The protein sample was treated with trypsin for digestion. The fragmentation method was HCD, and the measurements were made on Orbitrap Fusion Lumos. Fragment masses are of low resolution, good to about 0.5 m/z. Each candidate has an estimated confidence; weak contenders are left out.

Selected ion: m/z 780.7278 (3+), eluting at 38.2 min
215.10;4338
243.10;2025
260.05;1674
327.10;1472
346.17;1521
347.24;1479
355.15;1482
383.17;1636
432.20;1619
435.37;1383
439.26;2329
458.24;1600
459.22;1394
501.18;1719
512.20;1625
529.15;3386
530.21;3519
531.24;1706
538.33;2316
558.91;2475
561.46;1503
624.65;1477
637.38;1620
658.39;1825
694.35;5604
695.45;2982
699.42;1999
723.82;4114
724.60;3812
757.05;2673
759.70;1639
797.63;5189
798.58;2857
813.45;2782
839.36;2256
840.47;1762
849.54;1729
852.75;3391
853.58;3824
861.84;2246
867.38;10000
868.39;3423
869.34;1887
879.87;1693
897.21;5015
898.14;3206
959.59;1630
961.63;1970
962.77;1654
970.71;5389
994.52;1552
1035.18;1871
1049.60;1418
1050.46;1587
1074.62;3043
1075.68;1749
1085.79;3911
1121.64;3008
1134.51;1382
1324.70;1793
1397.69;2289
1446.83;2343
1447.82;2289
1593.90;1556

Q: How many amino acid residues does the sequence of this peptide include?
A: Its length is 22 residues.

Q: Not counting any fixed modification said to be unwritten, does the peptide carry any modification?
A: No reportable modification.

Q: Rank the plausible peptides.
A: ELASFAQFGSDLDEATKAQLAK
Conf.: 99%
Other contenders: -

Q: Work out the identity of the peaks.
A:
530.21,y5
658.39,y6
759.70,y7
959.59,y9
1074.62,y10
1446.83,y14
723.82,y14++
1593.90,y15
797.63,y15++
861.84,y16++
897.21,y17++
970.71,y18++
1049.60,y20++
243.10,b2
813.45,y8-NH3
961.63,y18-H2O++
383.17,b4-H2O
215.10,a2
1075.68,y10 13C
1447.82,y14 13C